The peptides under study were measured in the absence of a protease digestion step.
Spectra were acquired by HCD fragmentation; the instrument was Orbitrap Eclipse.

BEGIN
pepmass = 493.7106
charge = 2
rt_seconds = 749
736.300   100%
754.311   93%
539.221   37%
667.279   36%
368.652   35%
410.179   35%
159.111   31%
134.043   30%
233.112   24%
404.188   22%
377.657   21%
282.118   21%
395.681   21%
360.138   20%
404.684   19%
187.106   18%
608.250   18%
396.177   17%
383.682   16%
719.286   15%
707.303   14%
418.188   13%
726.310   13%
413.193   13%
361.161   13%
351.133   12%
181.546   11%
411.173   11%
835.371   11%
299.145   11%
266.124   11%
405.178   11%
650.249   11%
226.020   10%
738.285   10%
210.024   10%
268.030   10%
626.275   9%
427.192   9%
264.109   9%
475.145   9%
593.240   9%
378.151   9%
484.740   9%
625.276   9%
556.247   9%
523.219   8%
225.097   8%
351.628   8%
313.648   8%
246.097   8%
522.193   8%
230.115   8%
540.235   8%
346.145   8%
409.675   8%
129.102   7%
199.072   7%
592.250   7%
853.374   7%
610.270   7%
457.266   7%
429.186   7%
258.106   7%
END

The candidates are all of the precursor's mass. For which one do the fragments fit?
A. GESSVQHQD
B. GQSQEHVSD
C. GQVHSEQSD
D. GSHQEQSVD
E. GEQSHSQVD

Option D. Matched b and y ions per candidate: 4 for A, 5 for B, 4 for C, 10 for D and 7 for E.

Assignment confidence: 99%
Annotation: [(736.300, "b7-H2O"), (754.311, "b7"), (539.221, "b5"), (667.279, "b6"), (368.652, "b7-H2O^2"), (410.179, "b4"), (159.111, "internal SV-CO"), (134.043, "y1"), (233.112, "y2"), (377.657, "b7^2"), (282.118, "b3"), (187.106, "internal SV"), (418.188, "b8-H2O^2"), (726.310, "a7"), (835.371, "b8-H2O"), (266.124, "internal HQ"), (650.249, "b6-NH3"), (427.192, "b8^2"), (264.109, "b3-H2O"), (225.097, "internal SH"), (522.193, "b5-NH3"), (230.115, "internal QE-CO"), (853.374, "b8"), (258.106, "internal QE")]